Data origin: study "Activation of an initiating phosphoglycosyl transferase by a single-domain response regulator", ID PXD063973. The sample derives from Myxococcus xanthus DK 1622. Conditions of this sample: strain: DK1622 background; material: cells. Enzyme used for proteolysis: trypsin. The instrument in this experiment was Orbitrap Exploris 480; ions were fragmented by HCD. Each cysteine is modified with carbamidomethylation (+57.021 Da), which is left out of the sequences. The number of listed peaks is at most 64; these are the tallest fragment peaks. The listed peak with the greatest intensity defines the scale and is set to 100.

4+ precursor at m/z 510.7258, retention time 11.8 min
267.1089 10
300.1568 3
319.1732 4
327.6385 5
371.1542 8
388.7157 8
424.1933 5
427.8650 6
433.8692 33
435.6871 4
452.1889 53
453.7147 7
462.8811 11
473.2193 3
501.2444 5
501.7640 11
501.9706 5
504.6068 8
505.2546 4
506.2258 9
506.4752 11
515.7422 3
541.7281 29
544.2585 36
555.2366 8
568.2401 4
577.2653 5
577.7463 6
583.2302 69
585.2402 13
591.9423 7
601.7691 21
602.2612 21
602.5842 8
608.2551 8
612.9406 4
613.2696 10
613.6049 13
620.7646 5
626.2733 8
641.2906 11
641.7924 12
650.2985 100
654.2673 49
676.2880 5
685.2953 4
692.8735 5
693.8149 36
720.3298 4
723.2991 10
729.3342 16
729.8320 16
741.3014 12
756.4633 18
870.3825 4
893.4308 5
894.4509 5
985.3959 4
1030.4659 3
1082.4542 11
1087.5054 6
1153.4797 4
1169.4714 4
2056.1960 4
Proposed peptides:
  HAEGGMASPDGHCRPFDAK, very high
Elemental formula: C84H126N28O28S2
Theoretical neutral mass: 2038.8738 Da
Error: +0.2 ppm
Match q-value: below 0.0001
Protein: Polyketide synthase type I (MXAN_3621, Q1D6B5)
Organism: Myxococcus xanthus
Measured neutral mass: 2038.874 Da
Identified fragments: 893.4308 [y7], 515.7422 [y8²⁺], 1087.5054 [y9], 544.2585 [y9²⁺], 601.7691 [y10²⁺], 650.2985 [y11²⁺], 433.8692 [y11³⁺], 693.8149 [y12²⁺], 462.8811 [y12³⁺], 729.3342 [y13²⁺], 452.1889 [b5], 583.2302 [b6], 654.2673 [b7], 327.6385 [b7²⁺], 741.3014 [b8], 371.1542 [b8²⁺], 608.2551 [b17³⁺], 641.2906 [y11-H2O²⁺], 641.7924 [y11-NH3²⁺], 685.2953 [y12-NH3²⁺], 720.3298 [y13-H2O²⁺], 424.1933 [a5], 555.2366 [a6], 626.2733 [a7], 506.2258 [p-H2O⁴⁺], 506.4752 [p-NH3⁴⁺], 723.2991 [internal-PDGHCR], 729.8320 [y13²⁺ M+1]